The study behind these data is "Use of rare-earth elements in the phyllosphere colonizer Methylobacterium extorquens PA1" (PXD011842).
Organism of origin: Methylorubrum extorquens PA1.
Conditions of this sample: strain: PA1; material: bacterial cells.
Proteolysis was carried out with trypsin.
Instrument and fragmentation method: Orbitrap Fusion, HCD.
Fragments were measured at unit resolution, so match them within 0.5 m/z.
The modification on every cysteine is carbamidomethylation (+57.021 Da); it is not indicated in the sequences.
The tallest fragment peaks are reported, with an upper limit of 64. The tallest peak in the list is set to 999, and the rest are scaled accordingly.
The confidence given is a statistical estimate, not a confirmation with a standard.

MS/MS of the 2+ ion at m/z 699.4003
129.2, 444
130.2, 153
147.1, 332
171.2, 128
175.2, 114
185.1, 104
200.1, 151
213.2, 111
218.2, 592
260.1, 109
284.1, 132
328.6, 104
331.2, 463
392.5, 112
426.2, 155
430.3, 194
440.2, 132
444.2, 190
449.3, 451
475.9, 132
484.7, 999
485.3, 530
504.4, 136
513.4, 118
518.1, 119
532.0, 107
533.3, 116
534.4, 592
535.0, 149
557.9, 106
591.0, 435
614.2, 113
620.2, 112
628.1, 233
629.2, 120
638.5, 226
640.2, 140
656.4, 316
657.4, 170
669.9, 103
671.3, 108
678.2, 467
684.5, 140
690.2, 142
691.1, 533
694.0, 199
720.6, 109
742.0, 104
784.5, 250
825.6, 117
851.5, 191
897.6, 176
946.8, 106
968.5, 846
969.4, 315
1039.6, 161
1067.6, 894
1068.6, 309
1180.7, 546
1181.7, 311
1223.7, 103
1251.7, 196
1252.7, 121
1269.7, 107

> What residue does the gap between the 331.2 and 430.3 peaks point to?
Between the peaks lies a gap of 99.1, matching valine (V), for which the residue mass is 99.1.

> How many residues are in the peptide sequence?
Number of residues: 13.

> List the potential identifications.
RPAAMEQLAVLAK
Probability: 0.99
Also possible: none close

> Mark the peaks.
129.2 is a1; 147.1 is y1; 200.1 is y2-H2O; 218.2 is y2; 331.2 is y3; 430.3 is y4; 449.3 is b8²⁺; 484.7 is b9²⁺; 534.4 is b10²⁺; 591.0 is b11²⁺; 656.4 is b6; 657.4 is b6+i; 784.5 is b7; 897.6 is b8; 968.5 is b9; 969.4 is b9+i; 1039.6 is a10; 1067.6 is b10; 1068.6 is b10+i; 1180.7 is b11; 1181.7 is b11+i; 1223.7 is y12-H2O or a12; 1251.7 is b12; 1252.7 is b12+i

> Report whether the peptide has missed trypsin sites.
Zero missed sites.

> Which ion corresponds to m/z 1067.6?
Assignment for m/z 1067.6: b10, i.e. the first 10 residues (RPAAMEQLAV), charge 1+.

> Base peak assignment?
m/z 484.7 is assigned as b9²⁺, that is, the first 9 residues (RPAAMEQLA), charge 2+.

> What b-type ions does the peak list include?
b6, b7, b8, b9, b10, b11 and b12.